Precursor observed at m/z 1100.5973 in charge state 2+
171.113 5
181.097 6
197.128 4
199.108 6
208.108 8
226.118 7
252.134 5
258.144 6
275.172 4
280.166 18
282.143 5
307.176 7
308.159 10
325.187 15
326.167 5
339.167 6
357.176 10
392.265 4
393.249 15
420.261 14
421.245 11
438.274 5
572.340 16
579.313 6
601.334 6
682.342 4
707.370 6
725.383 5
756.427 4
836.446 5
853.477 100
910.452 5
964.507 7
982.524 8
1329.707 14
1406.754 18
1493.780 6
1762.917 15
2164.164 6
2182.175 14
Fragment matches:
y8	853.477
y13	1406.754
y5	572.340
y17	1762.917
b3	325.187
b13-H2O	1329.707
b4-H2O	420.261
b4-NH3	421.245
int PTAS	357.176
b3-NH3	308.159
y9	982.524
b2-H2O	208.108
b3-H2O	307.176
y9-H2O	964.507
b2	226.118
y14	1493.780
int PPSPTV	579.313
int PT-H2O	181.097
int PT	199.108
y2-NH3	258.144
int PT-CO	171.113
y8-NH3	836.446
int PPS	282.143
b4	438.274
y7	756.427
int PV	197.128
y2	275.172
First choice: QPVLPTASPEVVEPPSPTVQK
Reliability: almost certain, 99%
Next best: none
Mods: none | Calculated monoisotopic mass: 2199.1787 Da | Explained intensity: 77% | Protein's organism: Spodoptera frugiperda | Neutral mass: 2199.180 Da

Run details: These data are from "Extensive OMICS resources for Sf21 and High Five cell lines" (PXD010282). Species listed for the study: Spodoptera frugiperda and Trichoplusia ni. Conditions of this sample: strain: Sf21; material: cells; extract: tryptic peptides, high pH reversed-phase prefractionated; method: MaxQuant Andromeda peak list, HCD FTMS. Proteins were cut into peptides with trypsin. Multiply charged fragments may be listed at their singly charged m/z, since the data were charge-deconvoluted.